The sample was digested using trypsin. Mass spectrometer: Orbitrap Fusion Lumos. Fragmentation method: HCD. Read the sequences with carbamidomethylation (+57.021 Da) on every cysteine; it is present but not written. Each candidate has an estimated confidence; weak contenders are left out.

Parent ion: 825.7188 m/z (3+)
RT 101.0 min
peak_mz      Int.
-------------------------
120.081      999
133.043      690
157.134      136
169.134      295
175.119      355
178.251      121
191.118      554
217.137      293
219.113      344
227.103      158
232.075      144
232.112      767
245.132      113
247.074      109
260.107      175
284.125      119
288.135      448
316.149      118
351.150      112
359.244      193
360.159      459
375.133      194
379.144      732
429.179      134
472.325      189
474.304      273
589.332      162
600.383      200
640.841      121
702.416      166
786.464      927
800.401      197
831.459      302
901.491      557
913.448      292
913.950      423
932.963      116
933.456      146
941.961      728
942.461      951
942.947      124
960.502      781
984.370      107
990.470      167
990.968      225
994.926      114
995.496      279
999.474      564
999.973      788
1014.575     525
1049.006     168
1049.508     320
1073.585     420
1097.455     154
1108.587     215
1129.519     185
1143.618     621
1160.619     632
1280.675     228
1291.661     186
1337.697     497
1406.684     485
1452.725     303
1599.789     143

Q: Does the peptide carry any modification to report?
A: None to report.

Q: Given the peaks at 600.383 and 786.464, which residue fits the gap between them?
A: Subtraction gives 186.081, which matches the residue mass of tryptophan (W) (186.079).

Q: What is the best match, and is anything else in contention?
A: FACVDGPEFDGHEIDWQLALR
Confidence: firm, 99%

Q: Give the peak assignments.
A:
immonium F	120.081
y16++ isotope	942.461
y6	786.464
y17++ isotope	999.973
internal CV-CO	232.112
b3	379.144
y16++	941.961
immonium C(cam)	133.043
y9	1143.618
y17++	999.474
y7	901.491
a2	191.118
y8	1014.575
y11	1337.697
y15++ isotope	913.950
y1	175.119
b2	219.113
y18++ isotope	1049.508
y12	1452.725
y15++	913.448
y10	1280.675
y17-NH3++	990.968
y5	600.383
y13++	800.401
internal CVD	375.133
y3	359.244
y4	472.325
internal CV	260.107
y18++	1049.006
y17-H2O++	990.470
internal PE	227.103
internal AC	232.075
y13	1599.789
y10++	640.841
internal GPE	284.125
a3	351.150
Probable co-eluting peptide: LMDMSIEELDLSVR (2+), giving b2 245.132, b3 360.159, y4 474.304, y5 589.332, y6 702.416, y7 831.459, y8 960.502, y9 1073.585, y10 1160.619, y11 1291.661, y12 1406.684